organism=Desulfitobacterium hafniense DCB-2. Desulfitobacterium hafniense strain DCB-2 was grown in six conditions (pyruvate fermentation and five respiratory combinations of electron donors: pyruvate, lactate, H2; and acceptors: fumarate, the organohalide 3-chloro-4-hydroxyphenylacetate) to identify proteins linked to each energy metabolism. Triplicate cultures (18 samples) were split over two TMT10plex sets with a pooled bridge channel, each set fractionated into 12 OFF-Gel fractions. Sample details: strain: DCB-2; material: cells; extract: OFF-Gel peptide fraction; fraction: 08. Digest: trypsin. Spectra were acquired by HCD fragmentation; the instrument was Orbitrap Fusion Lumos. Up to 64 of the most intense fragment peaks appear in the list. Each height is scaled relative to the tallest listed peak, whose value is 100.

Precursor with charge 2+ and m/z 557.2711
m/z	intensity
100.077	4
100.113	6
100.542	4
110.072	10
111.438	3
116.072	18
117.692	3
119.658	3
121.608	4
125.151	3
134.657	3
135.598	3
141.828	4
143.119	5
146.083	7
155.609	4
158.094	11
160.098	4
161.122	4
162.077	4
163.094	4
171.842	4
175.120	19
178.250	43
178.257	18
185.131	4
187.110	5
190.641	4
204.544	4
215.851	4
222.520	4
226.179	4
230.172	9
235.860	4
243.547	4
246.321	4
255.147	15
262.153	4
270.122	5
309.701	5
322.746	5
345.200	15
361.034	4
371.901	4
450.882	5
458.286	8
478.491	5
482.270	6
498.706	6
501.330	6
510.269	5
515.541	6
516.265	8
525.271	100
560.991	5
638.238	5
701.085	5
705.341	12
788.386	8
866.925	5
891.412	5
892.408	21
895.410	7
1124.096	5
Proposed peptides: {"[+229.1629]-DLC[+57.0215]SM[+15.9949]SR": "90%"}
Formula: C40[13C]4H77N12[15N]O16S2 | Calculated mass: 1112.5157 Da | Share of listed intensity explained: 36% | Organism: Desulfitobacterium hafniense | Measured neutral mass: 1112.528 Da | Order not fixed by the main ion series: C3-M5
Fragment ions: 525.271: p-CH4SO++, 175.120: y1, 345.200: b1, 705.341: y6-CH4SO, 158.094: y1-NH3, 230.172: tag ion, 458.286: b2, 788.386: b5-CH4SO, 638.238: y5-H2O, 262.153: y2